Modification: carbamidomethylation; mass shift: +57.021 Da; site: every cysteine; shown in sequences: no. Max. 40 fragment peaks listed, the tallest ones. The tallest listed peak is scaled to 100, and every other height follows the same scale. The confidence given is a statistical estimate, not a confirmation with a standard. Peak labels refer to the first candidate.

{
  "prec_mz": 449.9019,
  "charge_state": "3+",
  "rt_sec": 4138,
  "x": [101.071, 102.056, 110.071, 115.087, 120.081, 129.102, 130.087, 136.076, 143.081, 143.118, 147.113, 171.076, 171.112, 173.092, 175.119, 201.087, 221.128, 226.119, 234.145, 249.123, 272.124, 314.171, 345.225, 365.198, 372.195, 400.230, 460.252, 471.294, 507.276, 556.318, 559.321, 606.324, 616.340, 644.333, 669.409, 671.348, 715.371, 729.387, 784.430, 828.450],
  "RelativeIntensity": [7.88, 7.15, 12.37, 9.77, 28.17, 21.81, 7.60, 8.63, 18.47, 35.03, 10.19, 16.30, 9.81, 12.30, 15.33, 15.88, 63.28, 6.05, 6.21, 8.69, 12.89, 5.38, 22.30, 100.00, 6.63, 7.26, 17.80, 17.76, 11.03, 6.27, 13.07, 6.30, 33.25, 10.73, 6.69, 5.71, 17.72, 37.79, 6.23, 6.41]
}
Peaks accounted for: 102.056 = imm. E, 110.071 = imm. H, 120.081 = imm. F, 129.102 = y1-H2O, 130.087 = y1-NH3, 147.113 = y1, 221.128 = a2, 234.145 = y2, 249.123 = b2, 272.124 = int. AAE, 314.171 = int. AEI, 507.276 = y5, 644.333 = y6, 715.371 = y7, 828.450 = y8
Putative peptide: TFAAEIAHSVSSK
Probability: 99%
Could also be: none found
Molecular formula: C59H94N16O20
Bonds covered: 7 of 12
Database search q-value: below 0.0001
From protein: 60S ribosomal protein L32 (DPMN_000925, A0A9D4MJ77)
Observed mass: 1346.684 Da
Order not fixed by the main ion series: T1-F2, A3-E5, S9-S11

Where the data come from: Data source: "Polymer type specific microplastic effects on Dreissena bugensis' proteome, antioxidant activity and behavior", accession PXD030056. Sampled organism(s): Dreissena rostriformis bugensis. Recorded for this sample: material: digestive gland. The digesting enzyme was trypsin. Acquisition was done on Q Exactive HF-X.